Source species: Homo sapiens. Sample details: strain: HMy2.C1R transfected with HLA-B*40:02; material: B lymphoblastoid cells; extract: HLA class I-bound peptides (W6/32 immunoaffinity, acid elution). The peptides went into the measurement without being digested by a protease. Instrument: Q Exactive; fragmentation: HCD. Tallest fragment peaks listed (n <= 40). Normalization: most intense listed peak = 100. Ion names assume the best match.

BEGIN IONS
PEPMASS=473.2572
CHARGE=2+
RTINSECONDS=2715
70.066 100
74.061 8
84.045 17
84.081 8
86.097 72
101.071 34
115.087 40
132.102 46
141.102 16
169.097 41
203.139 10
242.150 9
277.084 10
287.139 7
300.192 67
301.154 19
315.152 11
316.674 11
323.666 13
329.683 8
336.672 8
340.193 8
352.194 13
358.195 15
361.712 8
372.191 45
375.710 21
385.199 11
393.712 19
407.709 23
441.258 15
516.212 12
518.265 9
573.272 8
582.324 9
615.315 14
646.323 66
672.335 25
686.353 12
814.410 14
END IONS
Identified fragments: 132.102: y1 | 203.139: y2 | 300.192: y3 | 277.084: b2 | 518.265: b4 | 646.323: b5 | 323.666: b5²⁺ | 372.191: b6²⁺ | 814.410: b7 | 407.709: b7²⁺ | 582.324: b5-CH4SO | 315.152: b5-NH3²⁺ | 441.258: parent-CH4SO²⁺ | 141.102: int. PA-CO | 169.097: int. PA | 242.150: int. IQ | 70.066: Imm-P | 84.045: Imm-E-H2O | 84.081: Imm-K-NH3 | 86.097: Imm-L/I | 101.071: Imm-Q
Peptide call: M(+15.99)EKIQPAL
Reliability: 0.99
Not ruled out: nothing close
Modifications: oxidation on M1 | Formula: C41H72N10O13S | Calculated mass: 944.5001 Da | Precursor mass error: -0.3 ppm | Intensity explained: 71% | Cleavages seen: 5 of 7 | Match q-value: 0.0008 | Species: Homo sapiens | Residues the ladder does not order: M1-E2, K3-I4